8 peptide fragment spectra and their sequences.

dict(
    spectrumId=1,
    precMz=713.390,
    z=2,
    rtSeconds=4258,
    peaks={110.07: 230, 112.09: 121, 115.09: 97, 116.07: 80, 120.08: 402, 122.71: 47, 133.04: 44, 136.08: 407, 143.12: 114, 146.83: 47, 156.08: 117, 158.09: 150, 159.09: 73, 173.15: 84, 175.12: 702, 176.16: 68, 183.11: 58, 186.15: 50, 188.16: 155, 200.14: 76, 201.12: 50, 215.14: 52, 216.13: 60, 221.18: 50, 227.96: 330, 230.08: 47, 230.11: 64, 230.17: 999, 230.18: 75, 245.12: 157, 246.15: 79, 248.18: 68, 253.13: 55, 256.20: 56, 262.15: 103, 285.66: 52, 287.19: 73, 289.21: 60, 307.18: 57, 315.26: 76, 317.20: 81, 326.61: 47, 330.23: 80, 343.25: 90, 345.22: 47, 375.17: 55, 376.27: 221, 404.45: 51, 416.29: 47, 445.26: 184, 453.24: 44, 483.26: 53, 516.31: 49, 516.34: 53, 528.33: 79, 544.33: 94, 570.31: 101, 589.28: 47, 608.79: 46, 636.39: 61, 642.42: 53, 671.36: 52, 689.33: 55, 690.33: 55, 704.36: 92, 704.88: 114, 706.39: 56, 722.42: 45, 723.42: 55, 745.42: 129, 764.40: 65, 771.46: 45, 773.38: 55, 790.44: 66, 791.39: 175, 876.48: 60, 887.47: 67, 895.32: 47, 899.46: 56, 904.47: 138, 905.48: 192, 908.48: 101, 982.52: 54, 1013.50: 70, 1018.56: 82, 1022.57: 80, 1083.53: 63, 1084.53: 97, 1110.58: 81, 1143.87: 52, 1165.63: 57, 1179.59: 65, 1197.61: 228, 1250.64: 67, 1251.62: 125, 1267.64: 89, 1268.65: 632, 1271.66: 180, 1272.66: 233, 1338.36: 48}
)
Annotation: y1 (175.12) | y2 (262.15) | y6 (722.42) | b1 (317.20) | b2 (445.26) | b3 (544.33) | b4 (704.36) | b5 (791.39) | b6 (904.47) | y1-NH3 (158.09) | y2-NH3 (245.12) | b5-H2O (773.38) | a1 (289.21) | a3 (516.34) | a6 (876.48) | R-NH3 immonium (112.09) | F immonium (120.08) | C(cam) immonium (133.04) | whole tag (230.17)
Sequences that fit:
  (+229.16)-SQVC(+57.02)SLLFSR	almost certain
Calculated mass: 1424.7649 Da | Explained intensity: 33% | Protein: Cell division cycle protein 20 homolog (fzy, Q6NR32) | Taxon: Drosophila melanogaster

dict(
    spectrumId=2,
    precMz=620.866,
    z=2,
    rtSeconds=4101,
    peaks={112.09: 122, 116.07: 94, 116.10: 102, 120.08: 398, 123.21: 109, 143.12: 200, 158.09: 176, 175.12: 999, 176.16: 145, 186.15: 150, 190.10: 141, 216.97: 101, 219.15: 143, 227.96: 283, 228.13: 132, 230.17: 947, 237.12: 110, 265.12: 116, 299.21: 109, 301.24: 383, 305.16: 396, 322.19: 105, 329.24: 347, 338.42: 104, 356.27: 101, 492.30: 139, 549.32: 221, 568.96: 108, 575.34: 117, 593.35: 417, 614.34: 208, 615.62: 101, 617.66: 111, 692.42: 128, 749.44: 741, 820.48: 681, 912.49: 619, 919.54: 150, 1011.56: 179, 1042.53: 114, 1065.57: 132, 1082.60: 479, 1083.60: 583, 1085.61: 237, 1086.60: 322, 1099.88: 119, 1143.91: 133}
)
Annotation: y1 (175.12) | y2 (322.19) | y5 (549.32) | y8 (912.49) | b1 (329.24) | b2 (492.30) | b3 (593.35) | b4 (692.42) | b5 (749.44) | b6 (820.48) | b7 (919.54) | y1-NH3 (158.09) | y2-NH3 (305.16) | b3-H2O (575.34) | a1 (301.24) | internal VGA (228.13) | internal YT-CO (237.12) | internal YT (265.12) | R-NH3 immonium (112.09) | F immonium (120.08) | whole tag (230.17)
Sequences that fit:
  (+229.16)-VYTVGAVFR	almost certain
Calculated mass: 1239.7178 Da | Explained intensity: 62% | Protein: Aspartate--tRNA ligase, cytoplasmic (AspRS, Q9XYM1) | Taxon: Drosophila melanogaster

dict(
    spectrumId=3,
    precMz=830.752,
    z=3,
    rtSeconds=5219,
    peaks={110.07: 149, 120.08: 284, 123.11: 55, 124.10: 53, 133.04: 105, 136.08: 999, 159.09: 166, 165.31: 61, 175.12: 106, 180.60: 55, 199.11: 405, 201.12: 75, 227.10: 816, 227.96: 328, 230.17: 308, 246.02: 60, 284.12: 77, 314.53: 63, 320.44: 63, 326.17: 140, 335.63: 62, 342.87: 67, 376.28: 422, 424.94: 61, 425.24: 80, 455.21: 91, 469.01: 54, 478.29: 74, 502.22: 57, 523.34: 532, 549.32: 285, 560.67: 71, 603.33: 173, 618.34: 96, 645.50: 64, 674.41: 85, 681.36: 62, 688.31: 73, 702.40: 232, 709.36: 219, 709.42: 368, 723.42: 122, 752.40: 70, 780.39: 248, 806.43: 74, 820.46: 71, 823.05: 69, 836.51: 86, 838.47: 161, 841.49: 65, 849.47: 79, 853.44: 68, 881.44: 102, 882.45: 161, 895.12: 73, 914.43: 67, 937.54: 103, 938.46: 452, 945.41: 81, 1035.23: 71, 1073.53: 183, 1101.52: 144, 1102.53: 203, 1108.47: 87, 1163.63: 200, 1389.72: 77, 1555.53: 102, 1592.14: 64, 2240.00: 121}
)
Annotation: y1 (376.28) | y2 (523.34) | y3 (709.42) | y4 (838.47) | y5 (937.54) | y7 (1163.63) | y9 (1389.72) | b2 (478.29) | b3 (549.32) | b4 (709.36) | b5 (780.39) | b6 (881.44) | b7 (938.46) | b8 (1101.52) | y4-H2O (820.46) | y13-H2O++ (882.45) | a4 (681.36) | a5 (752.40) | a6 (853.44) | a8 (1073.53) | internal PE-CO (199.11) | internal PE (227.10) | internal PEV (326.17) | internal EPEV (455.21) | F immonium (120.08) | C(cam) immonium (133.04) | Y immonium (136.08) | W immonium (159.09) | whole tag (230.17)
Sequences that fit:
  (+229.16)-FTAC(+57.02)ATGYPEPEVEWFK(+229.16)	almost certain
Calculated mass: 2489.2343 Da | Explained intensity: 67% | Protein: Protein Obscurin (Obsc, A8DYP0) | Taxon: Drosophila melanogaster

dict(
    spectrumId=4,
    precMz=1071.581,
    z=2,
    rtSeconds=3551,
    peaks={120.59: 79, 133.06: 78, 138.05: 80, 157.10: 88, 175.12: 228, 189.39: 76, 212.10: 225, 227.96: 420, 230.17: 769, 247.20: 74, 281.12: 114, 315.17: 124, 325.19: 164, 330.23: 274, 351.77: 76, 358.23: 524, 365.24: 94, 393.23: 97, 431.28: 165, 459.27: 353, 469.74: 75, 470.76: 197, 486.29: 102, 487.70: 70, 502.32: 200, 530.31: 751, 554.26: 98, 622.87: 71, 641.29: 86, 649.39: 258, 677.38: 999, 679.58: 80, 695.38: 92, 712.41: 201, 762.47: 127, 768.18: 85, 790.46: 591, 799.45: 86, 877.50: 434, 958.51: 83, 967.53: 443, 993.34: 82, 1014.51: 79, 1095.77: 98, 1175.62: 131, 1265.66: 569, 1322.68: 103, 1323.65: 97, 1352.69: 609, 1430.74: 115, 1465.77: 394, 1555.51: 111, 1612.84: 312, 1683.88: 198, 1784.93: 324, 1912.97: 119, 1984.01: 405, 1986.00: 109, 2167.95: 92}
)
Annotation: y1 (175.12) | y6 (712.41) | y7 (799.45) | y9 (967.53) | y12 (1265.66) | y13 (1352.69) | y14 (1465.77) | y15 (1612.84) | y16 (1683.88) | y17 (1784.93) | b1 (358.23) | b2 (459.27) | b3 (530.31) | b4 (677.38) | b5 (790.46) | b6 (877.50) | b9 (1175.62) | b12 (1430.74) | y6-NH3 (695.38) | a1 (330.23) | a2 (431.28) | a3 (502.32) | a4 (649.39) | a5 (762.47) | internal NP (212.10) | internal PNI (325.19) | internal PSNPAS (554.26) | whole tag (230.17)
Sequences that fit:
  (+229.16)-QTAFISPSNPASPNIVNR	almost certain
Calculated mass: 2141.1432 Da | Explained intensity: 73% | Protein: GH19142p (Dmel\CG17549, Q9VIX6) | Taxon: Drosophila melanogaster

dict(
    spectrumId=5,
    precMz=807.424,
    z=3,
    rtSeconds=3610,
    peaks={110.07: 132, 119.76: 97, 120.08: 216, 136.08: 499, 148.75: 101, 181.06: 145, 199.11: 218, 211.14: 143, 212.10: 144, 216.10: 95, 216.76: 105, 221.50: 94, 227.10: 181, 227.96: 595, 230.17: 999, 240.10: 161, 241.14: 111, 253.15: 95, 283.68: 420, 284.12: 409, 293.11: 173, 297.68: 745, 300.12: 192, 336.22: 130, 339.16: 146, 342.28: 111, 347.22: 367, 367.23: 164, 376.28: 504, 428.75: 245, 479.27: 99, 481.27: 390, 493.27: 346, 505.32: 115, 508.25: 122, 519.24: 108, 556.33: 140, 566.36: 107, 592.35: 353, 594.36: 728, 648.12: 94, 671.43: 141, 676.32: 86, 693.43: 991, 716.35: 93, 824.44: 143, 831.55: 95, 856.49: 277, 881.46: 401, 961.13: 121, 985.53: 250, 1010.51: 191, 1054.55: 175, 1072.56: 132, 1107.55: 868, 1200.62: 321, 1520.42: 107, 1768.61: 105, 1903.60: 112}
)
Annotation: y1 (376.28) | y2 (505.32) | y3 (592.35) | y5 (824.44) | y6 (881.46) | y7 (1010.51) | y8 (1107.55) | b1 (367.23) | b2 (481.27) | b2++ (241.14) | b3 (594.36) | b3++ (297.68) | b4 (693.43) | b4++ (347.22) | b5 (856.49) | b5++ (428.75) | b6 (985.53) | b6++ (493.27) | b7 (1072.56) | b8 (1200.62) | b7-H2O (1054.55) | a3 (566.36) | internal PE-CO (199.11) | internal LP (211.14) | internal SQ (216.10) | internal PE (227.10) | internal PEG (284.12) | internal YE (293.11) | H immonium (110.07) | Y immonium (136.08) | whole tag (230.17)
Sequences that fit:
  (+229.16)-HNIVYESQLPEGMTSEK(+229.16)	almost certain
Calculated mass: 2419.2459 Da | Explained intensity: 72%

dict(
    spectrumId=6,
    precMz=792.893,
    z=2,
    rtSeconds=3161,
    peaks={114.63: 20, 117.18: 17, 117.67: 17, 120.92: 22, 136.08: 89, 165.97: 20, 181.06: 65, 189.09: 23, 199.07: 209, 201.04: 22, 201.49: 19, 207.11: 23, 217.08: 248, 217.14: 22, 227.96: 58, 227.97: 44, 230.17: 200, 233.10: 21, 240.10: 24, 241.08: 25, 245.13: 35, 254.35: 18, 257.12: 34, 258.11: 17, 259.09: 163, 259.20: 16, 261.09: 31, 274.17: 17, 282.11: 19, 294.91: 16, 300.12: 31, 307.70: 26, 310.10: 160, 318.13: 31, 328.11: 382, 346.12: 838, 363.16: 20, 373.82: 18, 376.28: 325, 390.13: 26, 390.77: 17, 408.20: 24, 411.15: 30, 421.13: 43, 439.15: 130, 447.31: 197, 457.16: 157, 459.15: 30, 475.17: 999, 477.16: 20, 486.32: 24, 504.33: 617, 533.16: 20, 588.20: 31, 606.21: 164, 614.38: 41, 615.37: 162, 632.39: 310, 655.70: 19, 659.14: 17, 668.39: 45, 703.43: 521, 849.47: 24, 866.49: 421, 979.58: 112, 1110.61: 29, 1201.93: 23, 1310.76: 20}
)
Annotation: y1 (376.28) | y2 (447.31) | y3 (504.33) | y4 (632.39) | y5 (703.43) | y6 (866.49) | y7 (979.58) | y8 (1110.61) | b2 (217.08) | b3 (346.12) | b4 (475.17) | b5 (606.21) | y3-H2O (486.32) | y4-H2O (614.38) | y4-NH3 (615.37) | y6-NH3 (849.47) | b2-H2O (199.07) | b3-H2O (328.11) | b4-H2O (457.16) | b5-H2O (588.20) | a2 (189.09) | a3 (318.13) | internal ML-CO (217.14) | internal EM-CO (233.10) | internal EE-H2O (241.08) | internal ML (245.13) | internal AQG (257.12) | internal EE (259.09) | internal EM (261.09) | internal YAQ (363.16) | internal EEM (390.13) | internal MLY (408.20) | internal SEEM (477.16) | Y immonium (136.08) | whole tag (230.17)
Sequences that fit:
  (+42.01)-SSEEMLYAQGAK(+229.16)	almost certain
Calculated mass: 1583.7704 Da | Explained intensity: 86%

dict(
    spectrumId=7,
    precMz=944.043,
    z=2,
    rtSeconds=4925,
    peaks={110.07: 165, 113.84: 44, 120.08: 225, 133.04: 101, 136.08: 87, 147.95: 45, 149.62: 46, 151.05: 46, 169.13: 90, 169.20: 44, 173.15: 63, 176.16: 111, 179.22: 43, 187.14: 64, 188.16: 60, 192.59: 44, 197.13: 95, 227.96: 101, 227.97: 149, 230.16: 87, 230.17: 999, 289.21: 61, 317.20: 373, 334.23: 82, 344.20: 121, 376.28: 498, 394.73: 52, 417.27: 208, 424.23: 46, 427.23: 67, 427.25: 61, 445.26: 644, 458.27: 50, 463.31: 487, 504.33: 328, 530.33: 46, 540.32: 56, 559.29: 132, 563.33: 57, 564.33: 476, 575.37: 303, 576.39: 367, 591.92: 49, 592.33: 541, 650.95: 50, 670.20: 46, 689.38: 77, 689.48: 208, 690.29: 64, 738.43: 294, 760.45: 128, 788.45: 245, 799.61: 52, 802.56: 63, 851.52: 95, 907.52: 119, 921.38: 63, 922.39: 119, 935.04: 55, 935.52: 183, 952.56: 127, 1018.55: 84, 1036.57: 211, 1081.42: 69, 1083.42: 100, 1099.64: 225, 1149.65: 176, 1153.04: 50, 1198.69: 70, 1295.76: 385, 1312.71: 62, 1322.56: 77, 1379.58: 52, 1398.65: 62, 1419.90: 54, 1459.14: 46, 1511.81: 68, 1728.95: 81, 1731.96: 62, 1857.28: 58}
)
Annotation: y1 (376.28) | y2 (504.33) | y3 (575.37) | y4 (738.43) | y5 (851.52) | y6 (952.56) | y7 (1099.64) | y9 (1295.76) | b1 (317.20) | b2 (445.26) | b3 (592.33) | b4 (689.38) | b5 (788.45) | b6 (935.52) | b7 (1036.57) | b8 (1149.65) | b9 (1312.71) | b11 (1511.81) | b2-H2O (427.25) | b7-H2O (1018.55) | a1 (289.21) | a2 (417.27) | a3 (564.33) | a5 (760.45) | a6 (907.52) | prec-H2O++ (935.04) | internal PV-CO (169.13) | internal PV (197.13) | internal FPV (344.20) | F immonium (120.08) | Y immonium (136.08) | whole tag (230.17)
Sequences that fit:
  (+229.16)-SQFPVFTIYAQK(+229.16)	almost certain
Calculated mass: 1886.0708 Da | Explained intensity: 65%

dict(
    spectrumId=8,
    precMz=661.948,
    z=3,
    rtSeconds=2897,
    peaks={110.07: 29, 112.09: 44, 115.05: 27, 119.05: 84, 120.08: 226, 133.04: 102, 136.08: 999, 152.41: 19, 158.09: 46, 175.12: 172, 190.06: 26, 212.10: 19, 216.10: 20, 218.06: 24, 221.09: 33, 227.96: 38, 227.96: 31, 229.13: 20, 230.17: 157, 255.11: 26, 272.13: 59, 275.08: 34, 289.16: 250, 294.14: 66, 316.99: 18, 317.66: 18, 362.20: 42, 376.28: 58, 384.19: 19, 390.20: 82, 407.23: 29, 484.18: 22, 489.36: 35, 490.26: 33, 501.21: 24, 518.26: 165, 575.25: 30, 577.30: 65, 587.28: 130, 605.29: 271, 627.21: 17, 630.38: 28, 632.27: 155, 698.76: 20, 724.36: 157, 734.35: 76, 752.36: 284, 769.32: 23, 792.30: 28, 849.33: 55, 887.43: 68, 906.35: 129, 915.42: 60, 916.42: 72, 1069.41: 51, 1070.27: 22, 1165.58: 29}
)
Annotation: y1 (175.12) | y2 (289.16) | y5 (575.25) | y6 (632.27) | y7 (792.30) | y8 (849.33) | y9 (906.35) | y10 (1069.41) | b1 (390.20) | b2 (518.26) | b3 (605.29) | b4 (752.36) | b5 (915.42) | y1-NH3 (158.09) | y2-NH3 (272.13) | y4-NH3 (501.21) | b3-H2O (587.28) | b4-H2O (734.35) | a1 (362.20) | a2 (490.26) | a3 (577.30) | a4 (724.36) | a5 (887.43) | internal GG (115.05) | internal GC(+57.02)-CO (190.06) | internal QS (216.10) | internal GC(+57.02) (218.06) | internal YG (221.09) | internal GGC(+57.02) (275.08) | R-NH3 immonium (112.09) | F immonium (120.08) | C(cam) immonium (133.04) | Y immonium (136.08) | whole tag (230.17)
Sequences that fit:
  (+229.16)-C(+57.02)QSFYYGGC(+57.02)GGNDNR	almost certain
Calculated mass: 1982.8202 Da | Explained intensity: 85% | Protein: Papilin (Ppn, Q868Z9) | Taxon: Drosophila melanogaster

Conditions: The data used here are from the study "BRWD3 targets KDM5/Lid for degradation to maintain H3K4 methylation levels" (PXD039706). The biological material was derived from Drosophila melanogaster. Recorded for this sample: material: embryos; time: 18-24 h after egg laying; extract: anti-HA immunoprecipitation; mixed conditions: BRWD3-HA IP and Oregon-R control IP, 3 replicates each. Enzymatic digestion was performed using trypsin. Instrument and fragmentation method: Orbitrap Fusion, HCD.